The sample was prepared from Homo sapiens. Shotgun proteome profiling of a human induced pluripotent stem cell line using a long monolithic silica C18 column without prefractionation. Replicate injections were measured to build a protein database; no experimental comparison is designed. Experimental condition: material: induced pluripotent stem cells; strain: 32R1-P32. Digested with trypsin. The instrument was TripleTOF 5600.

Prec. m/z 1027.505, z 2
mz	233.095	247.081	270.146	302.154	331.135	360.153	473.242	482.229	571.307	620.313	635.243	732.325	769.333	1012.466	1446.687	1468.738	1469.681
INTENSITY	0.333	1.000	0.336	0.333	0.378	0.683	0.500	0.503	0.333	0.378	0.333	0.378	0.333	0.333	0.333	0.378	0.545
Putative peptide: NKDNIDPYIYTPFGSGPR
Confidence: toss-up, 60%
Neutral mass: 2052.995 Da
Fragment annotation: 473.242 y5; 482.229 y9-H2O(2+); 620.313 y6; 1469.681 y13